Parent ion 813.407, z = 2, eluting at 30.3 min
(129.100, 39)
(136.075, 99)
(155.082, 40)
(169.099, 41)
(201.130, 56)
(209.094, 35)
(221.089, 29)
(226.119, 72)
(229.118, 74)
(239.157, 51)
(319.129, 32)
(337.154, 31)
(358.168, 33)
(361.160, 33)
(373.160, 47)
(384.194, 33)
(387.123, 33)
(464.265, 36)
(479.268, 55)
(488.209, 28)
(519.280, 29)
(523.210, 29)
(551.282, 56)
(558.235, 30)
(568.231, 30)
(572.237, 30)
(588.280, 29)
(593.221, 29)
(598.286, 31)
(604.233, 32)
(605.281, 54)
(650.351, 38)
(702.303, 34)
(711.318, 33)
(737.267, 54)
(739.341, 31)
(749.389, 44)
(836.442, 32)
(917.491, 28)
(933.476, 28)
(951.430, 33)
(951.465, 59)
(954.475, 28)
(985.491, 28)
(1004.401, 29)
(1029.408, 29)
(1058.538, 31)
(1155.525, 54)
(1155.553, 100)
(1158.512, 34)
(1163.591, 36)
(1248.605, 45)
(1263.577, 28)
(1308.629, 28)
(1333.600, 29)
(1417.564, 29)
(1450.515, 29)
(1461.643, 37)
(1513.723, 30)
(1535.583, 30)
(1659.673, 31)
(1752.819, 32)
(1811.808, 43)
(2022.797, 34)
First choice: IDLEGFDSVVSSTEK
Confidence: 0.99
Modified residues: none | Formula: C70H112N16O28 | Calculated mass: 1624.7832 Da | Protein: SH3 domain-containing kinase-binding protein 1 (SH3KBP1, Q96B97) | Position in protein: 461-475 | Taxon: Homo sapiens | Order not fixed by the main ion series: I1-D2, L3-E4, G5-F6, S11-K15
Fragment assignments:
(129.100, 39) "y1-H2O"
(136.075, 99) "n/a"
(155.082, 40) "n/a"
(169.099, 41) "n/a"
(201.130, 56) "a2"
(209.094, 35) "n/a"
(221.089, 29) "n/a"
(226.119, 72) "n/a"
(229.118, 74) "b2"
(239.157, 51) "n/a"
(319.129, 32) "n/a"
(337.154, 31) "n/a"
(358.168, 33) "n/a"
(361.160, 33) "n/a"
(373.160, 47) "n/a"
(384.194, 33) "n/a"
(387.123, 33) "n/a"
(464.265, 36) "n/a"
(479.268, 55) "n/a"
(488.209, 28) "n/a"
(519.280, 29) "n/a"
(523.210, 29) "n/a"
(551.282, 56) "y5"
(558.235, 30) "n/a"
(568.231, 30) "n/a"
(572.237, 30) "n/a"
(588.280, 29) "n/a"
(593.221, 29) "n/a"
(598.286, 31) "n/a"
(604.233, 32) "n/a"
(605.281, 54) "n/a"
(650.351, 38) "y6"
(702.303, 34) "n/a"
(711.318, 33) "n/a"
(737.267, 54) "n/a"
(739.341, 31) "n/a"
(749.389, 44) "y7"
(836.442, 32) "y8"
(917.491, 28) "n/a"
(933.476, 28) "y9-H2O"
(951.430, 33) "n/a"
(951.465, 59) "y9"
(954.475, 28) "n/a"
(985.491, 28) "n/a"
(1004.401, 29) "n/a"
(1029.408, 29) "n/a"
(1058.538, 31) "n/a"
(1155.525, 54) "n/a"
(1155.553, 100) "y11"
(1158.512, 34) "n/a"
(1163.591, 36) "n/a"
(1248.605, 45) "n/a"
(1263.577, 28) "n/a"
(1308.629, 28) "n/a"
(1333.600, 29) "n/a"
(1417.564, 29) "n/a"
(1450.515, 29) "n/a"
(1461.643, 37) "b14-H2O"
(1513.723, 30) "n/a"
(1535.583, 30) "n/a"
(1659.673, 31) "n/a"
(1752.819, 32) "n/a"
(1811.808, 43) "n/a"
(2022.797, 34) "n/a"

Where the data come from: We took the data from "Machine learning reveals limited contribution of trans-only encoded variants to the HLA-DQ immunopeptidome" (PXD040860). In terms of species, the sample is from Homo sapiens. The sample: run type: fraction series; strain: IHW09075; material: HLA-homozygous B lymphoblastoid cells; medium: RPMI with 15% fetal bovine serum and sodium pyruvate; extract: HLA-DQ-bound peptides (SPVL3 antibody affinity eluate); fraction: RP-HPLC fraction 23. Note that the peptides were measured with no protease digestion. Mass spectrometer: TripleTOF 5600.